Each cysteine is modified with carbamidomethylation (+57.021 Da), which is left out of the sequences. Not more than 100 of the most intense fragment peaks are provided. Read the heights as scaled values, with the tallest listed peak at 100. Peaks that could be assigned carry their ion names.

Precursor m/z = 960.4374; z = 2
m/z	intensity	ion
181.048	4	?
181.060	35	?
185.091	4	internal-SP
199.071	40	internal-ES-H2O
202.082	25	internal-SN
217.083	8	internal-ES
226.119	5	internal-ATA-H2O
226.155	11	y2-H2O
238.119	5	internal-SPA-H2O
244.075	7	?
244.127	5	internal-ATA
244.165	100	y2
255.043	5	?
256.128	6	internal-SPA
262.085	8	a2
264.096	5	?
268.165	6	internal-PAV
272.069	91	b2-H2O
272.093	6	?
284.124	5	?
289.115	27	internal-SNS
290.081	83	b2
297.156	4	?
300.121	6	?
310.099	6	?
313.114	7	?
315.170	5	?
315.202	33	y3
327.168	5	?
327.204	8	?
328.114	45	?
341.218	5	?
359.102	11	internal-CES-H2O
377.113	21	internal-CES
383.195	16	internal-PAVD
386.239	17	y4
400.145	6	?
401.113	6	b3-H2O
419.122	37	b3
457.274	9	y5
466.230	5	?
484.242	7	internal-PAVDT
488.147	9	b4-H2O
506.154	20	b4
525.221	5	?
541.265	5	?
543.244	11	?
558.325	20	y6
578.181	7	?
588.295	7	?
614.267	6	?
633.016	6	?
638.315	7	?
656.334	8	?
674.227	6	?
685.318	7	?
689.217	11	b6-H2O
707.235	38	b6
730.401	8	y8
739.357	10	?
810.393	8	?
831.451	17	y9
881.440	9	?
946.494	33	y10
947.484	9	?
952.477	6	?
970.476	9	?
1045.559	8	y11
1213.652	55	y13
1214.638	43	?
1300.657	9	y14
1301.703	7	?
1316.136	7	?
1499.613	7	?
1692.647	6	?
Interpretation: (+42.01)-SCESNSPAVDTTATAAAPK
How sure: 99%
Bonds covered: 14 of 18 | From protein: Uncharacterized protein (LMXM_36_2550, E9AT32) | Location: 2-20 | Organism: Leishmania mexicana | Measured neutral mass: 1918.860 Da | Order not shown by the fragments: S1-C2, P7-A8, T12-A13, P18-K19

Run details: The origin of the sample is Leishmania mexicana MHOM/GT/2001/U1103. Recorded for this sample: strain: MHOM/GT/2001/U1103 Cas9 T7; material: flagellar skeletons (axonemes) of promastigotes; genotype: parental (Cas9 T7); extract: detergent- and salt-insoluble flagellar skeleton fraction. enzyme=trypsin. Mass spectrometer: Q Exactive. Fragmentation method: HCD.